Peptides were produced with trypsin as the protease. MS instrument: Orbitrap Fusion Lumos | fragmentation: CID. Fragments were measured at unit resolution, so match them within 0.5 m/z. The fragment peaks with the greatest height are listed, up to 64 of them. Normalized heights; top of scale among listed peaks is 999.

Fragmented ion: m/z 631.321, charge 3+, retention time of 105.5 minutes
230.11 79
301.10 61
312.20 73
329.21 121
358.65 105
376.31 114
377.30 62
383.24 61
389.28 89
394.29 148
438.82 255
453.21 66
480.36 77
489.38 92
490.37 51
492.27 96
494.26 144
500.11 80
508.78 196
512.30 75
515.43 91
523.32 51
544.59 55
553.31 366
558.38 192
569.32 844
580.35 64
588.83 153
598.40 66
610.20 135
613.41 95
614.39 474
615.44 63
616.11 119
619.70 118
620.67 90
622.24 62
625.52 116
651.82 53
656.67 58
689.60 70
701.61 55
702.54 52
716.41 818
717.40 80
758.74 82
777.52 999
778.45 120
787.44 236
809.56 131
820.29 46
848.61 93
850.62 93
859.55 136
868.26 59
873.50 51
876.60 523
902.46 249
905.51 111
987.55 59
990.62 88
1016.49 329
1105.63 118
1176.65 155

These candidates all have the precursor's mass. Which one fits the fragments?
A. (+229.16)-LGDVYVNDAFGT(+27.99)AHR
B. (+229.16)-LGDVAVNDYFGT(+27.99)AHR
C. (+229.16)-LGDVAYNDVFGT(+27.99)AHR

Option: A; peptide: (+229.16)-LGDVYVNDAFGT(+27.99)AHR.

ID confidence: probable, 90%
Matched peaks: {"312.20": "y2", "358.65": "y6 2+", "383.24": "y3", "389.28": "b5 2+", "394.29": "y7 2+", "438.82": "b6 2+", "494.26": "y4-H2O", "508.78": "y9 2+", "512.30": "y4", "515.43": "b3", "553.31": "b8 2+", "558.38": "y10 2+", "569.32": "y5", "588.83": "b9 2+", "614.39": "b4", "615.44": "b4 isotope", "625.52": "prec-H2O 3+", "689.60": "y12 2+", "716.41": "y6", "717.40": "y6 isotope", "777.52": "b5", "778.45": "b5 isotope", "787.44": "y7", "850.62": "b14-H2O 2+", "859.55": "b14 2+", "876.60": "b6", "902.46": "y8", "990.62": "b7", "1016.49": "y9", "1105.63": "b8", "1176.65": "b9"}